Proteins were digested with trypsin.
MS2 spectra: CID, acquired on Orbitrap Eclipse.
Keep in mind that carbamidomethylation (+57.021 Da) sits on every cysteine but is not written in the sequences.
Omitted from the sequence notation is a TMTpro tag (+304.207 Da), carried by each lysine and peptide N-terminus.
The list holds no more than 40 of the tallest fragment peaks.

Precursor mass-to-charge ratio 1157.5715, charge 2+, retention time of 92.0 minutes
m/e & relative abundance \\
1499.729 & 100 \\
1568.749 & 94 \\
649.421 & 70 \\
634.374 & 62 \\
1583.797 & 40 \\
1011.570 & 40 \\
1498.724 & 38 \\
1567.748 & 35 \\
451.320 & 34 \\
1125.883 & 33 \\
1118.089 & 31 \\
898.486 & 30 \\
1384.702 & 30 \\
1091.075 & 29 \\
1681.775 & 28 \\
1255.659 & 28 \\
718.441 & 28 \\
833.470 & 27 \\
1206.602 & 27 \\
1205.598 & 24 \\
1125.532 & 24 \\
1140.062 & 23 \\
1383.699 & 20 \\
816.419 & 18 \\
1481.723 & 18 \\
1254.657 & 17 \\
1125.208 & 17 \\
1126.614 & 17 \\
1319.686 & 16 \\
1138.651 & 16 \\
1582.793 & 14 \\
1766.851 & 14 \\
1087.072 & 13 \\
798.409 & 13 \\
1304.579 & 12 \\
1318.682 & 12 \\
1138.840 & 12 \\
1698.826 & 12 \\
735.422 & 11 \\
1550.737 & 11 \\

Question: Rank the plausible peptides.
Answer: TLDTYINEEDS(ph)PTK
Assignment confidence: high, 99%
Also possible: none

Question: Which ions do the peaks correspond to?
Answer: y1 = 451.320, b3 = 634.374, y3 = 649.421, y4-98 = 718.441, b4 = 735.422, y4-18 = 798.409, y4 = 816.419, y5-98 = 833.470, b5 = 898.486, b6 = 1011.570, y8-98 = 1205.598, y8-98 M+1 = 1206.602, b8 = 1254.657, y9-98 = 1318.682, y9-98 M+1 = 1319.686, b9 = 1383.699, b9 M+1 = 1384.702, b10 = 1498.724, b11-98 = 1567.748, y11-98 = 1582.793

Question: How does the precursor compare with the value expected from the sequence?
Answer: The deviation from the calculated m/z of 1157.5710 is +0.4 ppm.

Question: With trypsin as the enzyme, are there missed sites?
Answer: No missed sites.

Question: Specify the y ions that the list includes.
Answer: y1, y3 and y4.